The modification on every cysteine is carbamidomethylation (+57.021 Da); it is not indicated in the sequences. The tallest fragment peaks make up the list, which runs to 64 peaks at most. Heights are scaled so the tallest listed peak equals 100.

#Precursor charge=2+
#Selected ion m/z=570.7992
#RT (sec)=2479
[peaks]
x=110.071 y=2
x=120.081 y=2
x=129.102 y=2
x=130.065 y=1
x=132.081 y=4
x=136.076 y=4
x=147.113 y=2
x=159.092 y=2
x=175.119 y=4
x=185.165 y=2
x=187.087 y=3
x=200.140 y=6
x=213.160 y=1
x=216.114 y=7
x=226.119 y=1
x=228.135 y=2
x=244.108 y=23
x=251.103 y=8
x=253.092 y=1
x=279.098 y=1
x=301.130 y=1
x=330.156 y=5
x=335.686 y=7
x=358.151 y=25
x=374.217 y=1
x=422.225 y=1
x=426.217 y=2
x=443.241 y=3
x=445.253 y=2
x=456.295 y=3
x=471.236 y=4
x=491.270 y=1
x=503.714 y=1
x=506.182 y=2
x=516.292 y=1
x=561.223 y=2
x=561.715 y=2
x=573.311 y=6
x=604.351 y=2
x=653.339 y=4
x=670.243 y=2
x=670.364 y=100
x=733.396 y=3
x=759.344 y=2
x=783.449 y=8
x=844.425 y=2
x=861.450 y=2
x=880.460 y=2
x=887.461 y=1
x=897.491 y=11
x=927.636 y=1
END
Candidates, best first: {"GWNLPGAAAQR": "99%"}
Error: +0.2 ppm; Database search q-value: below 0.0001; Taxon: Mus musculus; Neutral mass: 1139.584 Da
Marked peaks: 159.092: immonium W; 175.119: y1; 200.140: internal NL-CO; 216.114: a2; 226.119: internal PGA; 228.135: internal NL; 244.108: b2; 301.130: internal WN; 330.156: a3; 335.686: y7^2+; 358.151: b3; 374.217: y3; 443.241: a4; 445.253: y4; 471.236: b4; 516.292: y5; 573.311: y6; 653.339: y7-NH3; 670.364: y7; 783.449: y8; 880.460: y9-NH3; 897.491: y9

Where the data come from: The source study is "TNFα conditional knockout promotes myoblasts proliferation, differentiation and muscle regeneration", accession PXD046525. The biological source of the sample is Mus musculus. The proteins had been digested by trypsin. MS instrument: Orbitrap Exploris 480 | fragmentation: HCD.